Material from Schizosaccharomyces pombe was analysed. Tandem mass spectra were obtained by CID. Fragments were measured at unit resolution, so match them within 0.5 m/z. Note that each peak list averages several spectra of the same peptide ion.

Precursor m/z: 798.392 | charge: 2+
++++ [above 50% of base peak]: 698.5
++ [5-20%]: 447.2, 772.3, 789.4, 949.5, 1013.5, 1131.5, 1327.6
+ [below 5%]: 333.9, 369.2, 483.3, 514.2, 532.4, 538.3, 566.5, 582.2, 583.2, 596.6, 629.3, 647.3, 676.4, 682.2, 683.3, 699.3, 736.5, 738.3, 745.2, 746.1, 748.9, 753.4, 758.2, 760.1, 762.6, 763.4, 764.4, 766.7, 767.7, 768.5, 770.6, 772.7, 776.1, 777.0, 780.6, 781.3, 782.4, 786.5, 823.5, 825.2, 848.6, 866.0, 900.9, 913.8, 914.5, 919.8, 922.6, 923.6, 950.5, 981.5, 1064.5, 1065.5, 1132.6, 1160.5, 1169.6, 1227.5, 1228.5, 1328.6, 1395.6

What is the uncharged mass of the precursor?
The calculation (m/z − 1.00728) × 2 returns 1594.769 Da.

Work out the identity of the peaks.
583.2 [y4] | 682.2 [y5] | 683.3 [y5 13C] | 698.5 [y12++] | 789.4 [p-H2O++] | 949.5 [y8] | 950.5 [y8 13C] | 1013.5 [b10] | 1064.5 [y9] | 1065.5 [y9 13C] | 1227.5 [y10] | 1228.5 [y10 13C] | 1395.6 [y12]

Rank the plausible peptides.
- VTPAYDPAVVFEC[+57.0215]K [0.99]

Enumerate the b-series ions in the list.
b10.

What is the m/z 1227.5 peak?
m/z 1227.5 is y10: the last 10 residues (YDPAVVFECK), charge 1+.